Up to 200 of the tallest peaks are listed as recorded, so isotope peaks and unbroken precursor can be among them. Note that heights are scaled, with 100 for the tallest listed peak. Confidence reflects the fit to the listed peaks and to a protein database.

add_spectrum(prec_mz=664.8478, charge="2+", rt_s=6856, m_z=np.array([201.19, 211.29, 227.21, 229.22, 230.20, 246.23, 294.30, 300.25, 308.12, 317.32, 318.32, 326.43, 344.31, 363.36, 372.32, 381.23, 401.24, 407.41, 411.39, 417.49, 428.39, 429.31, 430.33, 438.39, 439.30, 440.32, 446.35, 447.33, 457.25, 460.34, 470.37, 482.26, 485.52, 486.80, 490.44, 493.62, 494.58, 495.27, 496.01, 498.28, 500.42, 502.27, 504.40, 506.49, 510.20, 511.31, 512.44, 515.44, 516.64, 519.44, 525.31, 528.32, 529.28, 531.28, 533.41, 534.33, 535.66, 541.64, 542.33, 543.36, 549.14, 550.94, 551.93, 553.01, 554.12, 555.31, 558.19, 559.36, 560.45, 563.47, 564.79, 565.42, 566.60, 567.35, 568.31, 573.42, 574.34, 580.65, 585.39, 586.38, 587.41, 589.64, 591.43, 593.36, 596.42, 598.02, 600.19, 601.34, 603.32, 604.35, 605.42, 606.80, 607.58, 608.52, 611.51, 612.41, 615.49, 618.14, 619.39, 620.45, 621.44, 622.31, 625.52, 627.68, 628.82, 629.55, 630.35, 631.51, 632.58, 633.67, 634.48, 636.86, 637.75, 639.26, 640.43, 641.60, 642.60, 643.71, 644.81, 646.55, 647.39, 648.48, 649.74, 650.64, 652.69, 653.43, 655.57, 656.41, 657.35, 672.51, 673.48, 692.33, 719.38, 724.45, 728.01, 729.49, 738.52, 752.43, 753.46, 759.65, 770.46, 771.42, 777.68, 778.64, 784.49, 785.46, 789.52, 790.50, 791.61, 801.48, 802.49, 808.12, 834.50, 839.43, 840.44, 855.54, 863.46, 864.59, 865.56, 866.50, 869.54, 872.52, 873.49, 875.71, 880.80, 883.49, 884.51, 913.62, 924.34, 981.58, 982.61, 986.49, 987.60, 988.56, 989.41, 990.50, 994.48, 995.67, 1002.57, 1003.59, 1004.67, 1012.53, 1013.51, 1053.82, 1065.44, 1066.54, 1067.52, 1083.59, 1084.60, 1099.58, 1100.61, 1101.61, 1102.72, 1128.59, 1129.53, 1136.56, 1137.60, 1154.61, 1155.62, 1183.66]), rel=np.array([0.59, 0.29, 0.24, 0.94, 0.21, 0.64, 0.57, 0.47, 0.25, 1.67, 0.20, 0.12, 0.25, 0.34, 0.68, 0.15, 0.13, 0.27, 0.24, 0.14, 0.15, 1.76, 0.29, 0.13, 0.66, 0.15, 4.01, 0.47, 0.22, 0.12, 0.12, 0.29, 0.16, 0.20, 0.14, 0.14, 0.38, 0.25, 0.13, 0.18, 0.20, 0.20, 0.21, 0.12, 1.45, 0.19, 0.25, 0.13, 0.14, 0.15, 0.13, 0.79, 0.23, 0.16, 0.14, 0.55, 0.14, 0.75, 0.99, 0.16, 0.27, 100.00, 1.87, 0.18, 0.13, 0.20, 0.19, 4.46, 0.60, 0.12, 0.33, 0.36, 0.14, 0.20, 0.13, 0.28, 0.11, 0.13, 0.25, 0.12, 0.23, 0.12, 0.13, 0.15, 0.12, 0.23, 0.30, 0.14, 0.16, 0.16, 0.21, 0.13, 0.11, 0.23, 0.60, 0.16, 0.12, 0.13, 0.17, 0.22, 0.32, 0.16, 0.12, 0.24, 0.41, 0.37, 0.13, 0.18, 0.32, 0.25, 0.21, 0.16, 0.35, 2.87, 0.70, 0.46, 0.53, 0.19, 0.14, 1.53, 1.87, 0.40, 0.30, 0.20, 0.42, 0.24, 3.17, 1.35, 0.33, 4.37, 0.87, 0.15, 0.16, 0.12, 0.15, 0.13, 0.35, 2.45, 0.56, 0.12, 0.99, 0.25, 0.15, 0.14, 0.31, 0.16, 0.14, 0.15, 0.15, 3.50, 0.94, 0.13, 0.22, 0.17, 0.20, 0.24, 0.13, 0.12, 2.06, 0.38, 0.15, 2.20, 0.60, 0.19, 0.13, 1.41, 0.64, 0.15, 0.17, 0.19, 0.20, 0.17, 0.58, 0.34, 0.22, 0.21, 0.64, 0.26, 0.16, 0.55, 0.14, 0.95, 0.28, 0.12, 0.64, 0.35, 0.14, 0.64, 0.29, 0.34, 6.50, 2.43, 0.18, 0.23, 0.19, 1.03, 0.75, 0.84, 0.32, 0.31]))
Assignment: EVPMAEIIEAAR - 99%
Modifications: none
Mass error: +0.3 ppm
Share of listed intensity explained: 69%
Residues whose order the peaks leave open: E1-V2, P3-M4, E9-R12
Peak labels:
550.94 → y10++
1100.61 → y10
559.36 → y5
672.51 → y6
446.35 → y4
801.48 → y7
639.26 → b6-H2O
752.43 → b7-H2O
1101.61 → y10 isotope
872.52 → y8
865.56 → b8-H2O
802.49 → y7 isotope
673.48 → y6 isotope
640.43 → b6-H2O isotope
873.49 → y8 isotope
560.45 → y5 isotope
753.46 → b7-H2O isotope
447.33 → y4 isotope
866.50 → b8-H2O isotope

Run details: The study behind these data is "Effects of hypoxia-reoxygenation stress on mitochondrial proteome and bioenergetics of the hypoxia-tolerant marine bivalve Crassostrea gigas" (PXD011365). This one is from Magallana gigas. Sample conditions: material: gill mitochondria; extract: phosphoprotein-enriched mitochondrial proteins. The protease used was trypsin. The data were collected using CID fragmentation. Low-resolution MS/MS; allow 0.5 m/z on fragment masses.